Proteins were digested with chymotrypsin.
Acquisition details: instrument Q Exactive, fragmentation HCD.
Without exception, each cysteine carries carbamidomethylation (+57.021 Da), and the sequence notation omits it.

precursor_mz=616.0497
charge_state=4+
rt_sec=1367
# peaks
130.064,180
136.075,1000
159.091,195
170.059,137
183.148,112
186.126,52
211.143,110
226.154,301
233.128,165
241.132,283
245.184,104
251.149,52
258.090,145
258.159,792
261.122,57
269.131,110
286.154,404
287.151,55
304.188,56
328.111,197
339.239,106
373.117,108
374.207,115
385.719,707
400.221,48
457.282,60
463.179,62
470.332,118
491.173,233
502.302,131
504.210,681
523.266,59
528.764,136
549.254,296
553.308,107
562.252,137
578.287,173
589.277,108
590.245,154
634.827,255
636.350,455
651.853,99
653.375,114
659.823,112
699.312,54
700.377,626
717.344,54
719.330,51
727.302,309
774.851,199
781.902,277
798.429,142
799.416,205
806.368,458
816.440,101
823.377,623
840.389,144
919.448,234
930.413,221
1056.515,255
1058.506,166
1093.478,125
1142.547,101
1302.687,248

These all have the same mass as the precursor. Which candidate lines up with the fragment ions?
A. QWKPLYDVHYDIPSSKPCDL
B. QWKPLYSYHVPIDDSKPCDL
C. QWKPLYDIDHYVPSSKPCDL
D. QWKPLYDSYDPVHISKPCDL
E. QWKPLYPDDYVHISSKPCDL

Answer: E

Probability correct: 99%
Matched peaks:
* 136.075 = immonium Y
* 504.210 = y4
* 823.377 = y14++
* 806.368 = y7
* 636.350 = b5-NH3
* 727.302 = int. PDDYVH
* 226.154 = int. KP
* 549.254 = y14+++
* 1056.515 = y9
* 919.448 = y8
* 491.173 = int. YPDD
* 799.416 = b6-NH3
* 774.851 = y13++
* 328.111 = int. PDD
* 159.091 = immonium W
* 578.287 = y10++
* 233.128 = int. YP-CO
* 590.245 = int. PDDYV
* 258.090 = int. PC
* 798.429 = b6-H2O
* 528.764 = y9++
* 502.302 = int. KPLY
* 374.207 = int. PLY
* 653.375 = b5
* 183.148 = int. PL-CO
* 659.823 = y11++
* 211.143 = int. PL
* 373.117 = int. PCD
* 339.239 = int. KPL
* 816.440 = b6
* 523.266 = b4-NH3
* 261.122 = int. YP
* 287.151 = a2
* 717.344 = y12++
* 251.149 = int. HI
* 719.330 = y6
* 400.221 = int. SSKP